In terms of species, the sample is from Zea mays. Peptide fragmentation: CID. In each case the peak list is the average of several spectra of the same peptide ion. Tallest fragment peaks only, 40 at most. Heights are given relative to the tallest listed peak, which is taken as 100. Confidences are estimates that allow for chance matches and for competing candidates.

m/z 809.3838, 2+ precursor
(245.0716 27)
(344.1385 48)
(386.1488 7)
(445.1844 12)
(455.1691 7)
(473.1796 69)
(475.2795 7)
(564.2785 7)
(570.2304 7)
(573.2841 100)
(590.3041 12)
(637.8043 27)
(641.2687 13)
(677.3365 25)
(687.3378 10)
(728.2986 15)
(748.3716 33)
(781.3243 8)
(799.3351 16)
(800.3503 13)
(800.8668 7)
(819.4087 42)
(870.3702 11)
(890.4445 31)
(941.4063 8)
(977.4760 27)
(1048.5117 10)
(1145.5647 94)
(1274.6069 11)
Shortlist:
1. DEVEPASAAASN(deam)GTAVK (very high, 99%)
Calculated monoisotopic mass: 1616.7530 Da
Share of listed intensity explained: 98%
Bonds covered: 11 of 16
Peaks accounted for: y5+ at 475.2795, y6+ at 590.3041, y7+ at 677.3365, y8+ at 748.3716, y9+ at 819.4087, y10+ at 890.4445, y11+ at 977.4760, y12+ at 1048.5117, y13+ at 1145.5647, y13++ at 573.2841, y14+ at 1274.6069, y14++ at 637.8043, y15++ at 687.3378, b2+ at 245.0716, b3+ at 344.1385, b4+ at 473.1796, b5+ at 570.2304, b6+ at 641.2687, b7+ at 728.2986, b8+ at 799.3351, b9+ at 870.3702, b10+ at 941.4063, y13-H2O++ at 564.2785, b4-H2O+ at 455.1691, b8-H2O+ at 781.3243, a4+ at 445.1844, b8+ M+1 at 800.3503